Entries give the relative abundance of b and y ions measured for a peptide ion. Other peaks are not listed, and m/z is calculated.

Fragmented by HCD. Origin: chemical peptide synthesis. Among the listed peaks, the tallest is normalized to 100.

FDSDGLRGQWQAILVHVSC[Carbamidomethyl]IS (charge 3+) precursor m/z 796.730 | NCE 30
106.0499[16.0] = y1
110.0706[79.9] = imm. H
219.1339[29.9] = y2
263.1026[100.0] = b2
350.1347[13.8] = b3
465.1616[10.1] = b4
488.7278[7.2] = b9^2
581.7675[25.0] = b10^2
645.7968[32.6] = b11^2
681.3153[64.3] = b12^2
702.3239[48.9] = y6
737.8573[26.8] = b13^2
791.3682[18.3] = b7
794.3994[10.4] = b14^2
801.3923[30.7] = y7
843.9335[8.8] = b15^2
912.4630[61.3] = b16^2
914.4764[40.2] = y8
961.9972[31.2] = b17^2
962.5147[48.3] = y17^2
976.4483[46.8] = b9
1005.5132[30.2] = b18^2
1020.0282[10.5] = y18^2
1027.5604[24.6] = y9
1063.5442[23.9] = y19^2
1085.5286[36.6] = b19^2
1098.5975[33.1] = y10
1162.5276[33.2] = b10
1290.5862[12.8] = b11
1361.6233[21.4] = b12
1474.7074[12.4] = b13
1587.7914[14.1] = b14
1686.8599[19.5] = b15

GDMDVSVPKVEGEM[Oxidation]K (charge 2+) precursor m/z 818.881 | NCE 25
147.1128[2.1] = y1
294.1482[10.5] = y2
304.0962[1.4] = b3
419.1231[15.5] = b4
467.2391[2.8] = y8^2
480.2122[8.1] = y4
518.1915[20.1] = b5
560.2894[7.0] = y10^2
605.2236[12.6] = b6
609.2549[5.8] = y5
609.8235[21.4] = y11^2
667.3370[7.2] = y12^2
704.2920[14.5] = b7
708.3232[2.9] = y6
732.8573[30.4] = y13^2
836.4182[2.6] = y7
933.4710[100.0] = y8
1028.5081[2.7] = b10
1032.5394[9.2] = y9
1119.5714[37.7] = y10
1157.5507[7.0] = b11
1218.6399[2.7] = y11
1333.6667[2.2] = y12
1343.6147[4.4] = b13

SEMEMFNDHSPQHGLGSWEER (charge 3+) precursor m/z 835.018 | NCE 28
175.1190[10.5] = y1
217.0819[69.5] = b2
304.1616[24.6] = y2
348.1224[21.3] = b3
433.2041[1.4] = y3
477.1650[29.9] = b4
535.7543[28.4] = y9^2
608.2054[7.0] = b5
619.2834[1.8] = y4
648.3100[23.5] = y11^2
691.8260[24.9] = y12^2
706.3155[6.3] = y5
760.3555[28.3] = y13^2
763.3369[100.0] = y6
785.8061[8.7] = b13^2
814.3168[12.5] = b14^2
817.8690[14.5] = y14^2
870.8589[9.8] = b15^2
874.8904[40.6] = y15^2
876.4210[10.7] = y7
899.3696[4.3] = b16^2
933.4424[51.6] = y8
948.4246[58.8] = y16^2
1013.9449[73.9] = y17^2
1070.5013[23.4] = y9
1078.4662[45.7] = y18^2
1100.4465[9.0] = b19^2
1121.4027[2.9] = b9
1143.9865[34.0] = y19^2
1208.4347[9.2] = b10
1295.6127[18.7] = y11
1382.6448[2.7] = y12
1433.5460[5.2] = b12

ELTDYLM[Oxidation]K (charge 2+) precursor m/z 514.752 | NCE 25
147.1128[26.4] = y1
243.1339[26.0] = b2
285.6514[0.3] = y4^2
294.1482[36.1] = y2
343.1649[1.0] = y5^2
344.1816[2.2] = b3
393.6888[83.6] = y6^2
407.2323[43.9] = y3
450.2308[6.1] = y7^2
459.2086[0.9] = b4
570.2956[65.5] = y4
622.2719[1.0] = b5
685.3225[66.9] = y5
735.3560[0.6] = b6
786.3702[100.0] = y6
882.3914[0.5] = b7
899.4543[2.7] = y7

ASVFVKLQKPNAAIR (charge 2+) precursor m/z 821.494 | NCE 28
159.0764[1.5] = b2
175.1190[18.6] = y1
258.1448[20.0] = b3
288.2030[2.0] = y2
359.2401[2.9] = y3
405.2133[49.2] = b4
430.2773[2.3] = y4
449.2669[1.8] = y8^2
504.2816[28.9] = b5
505.8089[2.1] = y9^2
544.3202[2.3] = y5
569.8564[46.2] = y10^2
619.3906[29.3] = y11^2
632.3766[7.9] = b6
641.3729[100.0] = y6
642.3771[13.6] = b12^2
692.9248[44.3] = y12^2
742.4590[16.4] = y13^2
745.4607[45.8] = b7
769.4679[58.8] = y7
785.9750[6.3] = y14^2
873.5193[29.2] = b8
897.5265[82.8] = y8
1001.6143[19.2] = b9
1010.6105[94.5] = y9
1138.7054[67.5] = y10
1237.7739[18.8] = y11
1283.7471[1.8] = b12
1354.7842[1.4] = b13
1384.8423[7.9] = y12
1467.8682[5.3] = b14

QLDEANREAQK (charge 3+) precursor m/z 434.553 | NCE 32
147.1128[40.1] = y1
275.1714[3.9] = y2
346.2085[5.4] = y3
373.2012[12.4] = y6^2
408.7198[54.4] = y7^2
473.2411[42.3] = y8^2
514.2438[11.6] = b9^2
530.7545[100.0] = y9^2
578.2731[17.5] = b10^2
587.2966[10.0] = y10^2
745.3951[8.4] = y6
816.4323[15.8] = y7
1027.4803[3.3] = b9

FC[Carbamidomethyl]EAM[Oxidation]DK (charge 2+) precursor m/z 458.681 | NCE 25
147.1128[30.9] = y1
262.1397[3.5] = y2
308.1064[33.4] = b2
385.1464[32.8] = y6^2
409.1751[4.9] = y3
480.2122[28.0] = y4
609.2549[100.0] = y5
769.2855[54.2] = y6

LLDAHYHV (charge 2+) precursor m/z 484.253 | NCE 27
118.0863[6.2] = y1
227.1754[24.0] = b2
255.1452[12.9] = y2
313.6559[2.0] = y5^2
342.2024[11.3] = b3
371.1694[17.3] = y6^2
418.2085[10.0] = y3
425.7140[13.3] = b7^2
427.7114[33.6] = y7^2
550.2984[2.9] = b5
555.2674[10.4] = y4
626.3045[19.2] = y5
713.3617[4.4] = b6
741.3315[100.0] = y6
850.4206[6.3] = b7
854.4155[25.9] = y7

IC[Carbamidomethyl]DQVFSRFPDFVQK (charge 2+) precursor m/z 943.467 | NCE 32
147.1128[25.1] = y1
274.1220[52.6] = b2
275.1714[36.1] = y2
521.3082[29.2] = y4
733.3879[28.5] = y6
749.3961[39.3] = y12^2
886.9249[45.4] = y14^2
1123.5895[30.6] = y9
1270.6578[77.3] = y10
1365.6256[100.0] = b11
1611.7625[40.2] = b13
1612.8118[38.8] = y13

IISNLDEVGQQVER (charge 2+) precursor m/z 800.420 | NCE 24
175.1190[13.2] = y1
227.1754[36.9] = b2
304.1616[16.2] = y2
314.2074[8.2] = b3
403.2299[12.1] = y3
428.2504[22.9] = b4
531.2885[15.3] = y4
541.3344[20.9] = b5
586.7990[3.2] = y10^2
643.8204[5.9] = y11^2
656.3614[8.5] = b6
659.3471[9.2] = y5
687.3364[22.4] = y12^2
716.3686[100.0] = y6
743.8784[8.9] = y13^2
785.4039[14.4] = b7
815.4370[40.6] = y7
884.4724[9.7] = b8
941.4938[3.2] = b9
944.4796[27.3] = y8
1059.5065[71.1] = y9
1069.5524[6.1] = b10
1172.5906[13.4] = y10
1286.6335[11.9] = y11
1296.6794[3.4] = b12
1373.6655[52.0] = y12

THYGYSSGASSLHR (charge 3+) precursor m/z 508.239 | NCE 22
156.5926[1.5] = y2^2
175.1190[7.5] = y1
213.1346[1.3] = y3^2
239.1139[52.9] = b2
256.6506[4.8] = y4^2
300.1666[23.4] = y5^2
312.1779[12.7] = y2
335.6852[9.3] = y6^2
355.1506[1.3] = b6^2
364.1959[19.2] = y7^2
398.6667[1.5] = b7^2
402.1772[11.8] = b3
407.7119[12.7] = y8^2
425.2619[10.1] = y3
427.1774[6.2] = b8^2
451.2279[7.7] = y9^2
459.1987[2.2] = b4
462.6960[8.5] = b9^2
506.2120[6.6] = b10^2
512.2939[25.3] = y4
532.7596[5.4] = y10^2
549.7280[0.5] = b11^2
561.2703[26.8] = y11^2
599.3260[45.5] = y5
606.2700[0.4] = b12^2
622.2620[8.1] = b5
642.8020[100.0] = y12^2
670.3631[9.3] = y6
674.7994[5.0] = b13^2
709.2940[6.9] = b6
711.3315[1.0] = y13^2
727.3846[14.5] = y7
796.3260[4.2] = b7
814.4166[6.0] = y8
853.3475[17.0] = b8
901.4486[2.8] = y9
924.3846[9.6] = b9
1011.4166[2.0] = b10
1064.5120[0.6] = y10
1098.4487[0.9] = b11
1121.5334[1.0] = y11
1211.5327[0.9] = b12